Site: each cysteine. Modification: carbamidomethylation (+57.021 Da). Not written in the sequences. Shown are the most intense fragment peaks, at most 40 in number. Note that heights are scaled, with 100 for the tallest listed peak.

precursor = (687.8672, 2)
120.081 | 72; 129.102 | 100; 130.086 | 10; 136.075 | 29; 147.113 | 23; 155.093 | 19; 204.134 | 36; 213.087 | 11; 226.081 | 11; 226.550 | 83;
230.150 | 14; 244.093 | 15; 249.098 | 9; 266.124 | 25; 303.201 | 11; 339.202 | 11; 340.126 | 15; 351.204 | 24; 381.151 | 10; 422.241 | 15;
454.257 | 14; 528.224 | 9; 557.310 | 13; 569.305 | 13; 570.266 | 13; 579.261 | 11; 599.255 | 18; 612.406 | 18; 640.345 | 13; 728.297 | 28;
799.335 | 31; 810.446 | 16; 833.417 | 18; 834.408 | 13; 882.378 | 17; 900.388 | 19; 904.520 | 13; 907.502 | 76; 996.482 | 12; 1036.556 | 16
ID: ENNLYEPLVVGK - firm
Chemical formula: C62H99N15O20
Calculated monoisotopic mass: 1373.7191 Da
Precursor mass error: +0.6 ppm
Explained intensity: 30%
Order not shown by the fragments: E1-N2, N3-L4, Y5-E6, P7-V9
Interpreted peaks:
147.11: y1
204.13: y2
303.20: y3
612.41: y6
904.52: y8
244.09: b2
129.10: y1-H2O
130.09: y1-NH3
226.08: b2-H2O
340.13: b3-H2O
136.08: imm Y
Likely also present: HQDFAEATKEPGLAFAFGK [z=3] - b2 266.12, y3 351.20, b3 381.15, y4 422.24, b4 528.22, y5 569.31, b5 599.26, y6 640.35, b6 728.30, b7 799.34, y8 810.45, b8 900.39, y9 907.50

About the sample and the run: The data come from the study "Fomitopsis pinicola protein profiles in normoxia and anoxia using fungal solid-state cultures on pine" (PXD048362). This sample is of Fomitopsis pinicola origin. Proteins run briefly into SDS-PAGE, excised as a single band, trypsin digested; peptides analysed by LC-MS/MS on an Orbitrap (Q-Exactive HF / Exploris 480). Digested with trypsin. The instrument was Orbitrap Exploris 480.